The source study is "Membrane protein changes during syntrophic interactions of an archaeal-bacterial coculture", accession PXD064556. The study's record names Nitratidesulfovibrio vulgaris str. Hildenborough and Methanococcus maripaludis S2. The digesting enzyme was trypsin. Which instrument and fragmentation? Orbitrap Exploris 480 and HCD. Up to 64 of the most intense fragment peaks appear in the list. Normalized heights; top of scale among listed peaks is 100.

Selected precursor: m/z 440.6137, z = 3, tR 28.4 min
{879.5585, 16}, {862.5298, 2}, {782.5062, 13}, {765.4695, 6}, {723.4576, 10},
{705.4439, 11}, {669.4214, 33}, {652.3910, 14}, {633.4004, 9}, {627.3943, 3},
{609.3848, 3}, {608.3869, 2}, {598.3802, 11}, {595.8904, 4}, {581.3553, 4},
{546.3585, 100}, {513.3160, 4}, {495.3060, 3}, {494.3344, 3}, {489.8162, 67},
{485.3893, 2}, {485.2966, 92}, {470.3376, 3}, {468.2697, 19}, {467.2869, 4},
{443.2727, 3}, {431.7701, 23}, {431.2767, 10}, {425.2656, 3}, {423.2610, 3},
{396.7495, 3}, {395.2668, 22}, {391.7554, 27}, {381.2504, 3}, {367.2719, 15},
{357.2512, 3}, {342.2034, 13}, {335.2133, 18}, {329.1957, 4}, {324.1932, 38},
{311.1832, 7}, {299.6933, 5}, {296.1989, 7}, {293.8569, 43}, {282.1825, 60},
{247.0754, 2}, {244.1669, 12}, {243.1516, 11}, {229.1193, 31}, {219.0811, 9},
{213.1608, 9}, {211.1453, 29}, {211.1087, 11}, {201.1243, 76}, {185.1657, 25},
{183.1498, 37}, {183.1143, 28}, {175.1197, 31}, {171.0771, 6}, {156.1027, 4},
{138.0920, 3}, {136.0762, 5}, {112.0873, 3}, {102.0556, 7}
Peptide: EVLVPLAIPGRR
Est. probability: 99%
Elemental formula: C60H106N18O15 | Calculated mass: 1318.8085 Da | Precursor mass error: +8.1 ppm | Explained intensity: 81% | Bonds covered: 9 of 11 | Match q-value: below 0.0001 | Source protein: aminomethyltransferase (gcvT, Q72BF2) | Species: Nitratidesulfovibrio vulgaris | Neutral mass: 1318.819 Da | Residues the ladder does not order: P9-R11
Annotated peaks:
546.3585 → y10++
485.2966 → y4
201.1243 → a2
489.8162 → y9++
282.1825 → int(PLA)
324.1932 → b3-H2O
183.1498 → int(PL-CO)
669.4214 → y6
229.1193 → b2
175.1197 → y1
211.1453 → int(PL)
391.7554 → y7++
185.1657 → int(VL-CO)
431.7701 → y8-NH3++
395.2668 → int(PLAI)
468.2697 → y4-NH3
335.2133 → y6++
879.5585 → y8
652.3910 → y6-NH3
342.2034 → b3
782.5062 → y7
598.3802 → y5
211.1087 → b2-H2O
243.1516 → y4++
213.1608 → int(VL)
633.4004 → b6-H2O
311.1832 → int(PGR)
102.0556 → a1
765.4695 → y7-NH3
299.6933 → y5++
467.2869 → y4-H2O
581.3553 → y5-NH3
595.8904 → y11++
112.0873 → R-NH3 immonium
423.2610 → b4-H2O
381.2504 → int(VPLA)
862.5298 → y8-NH3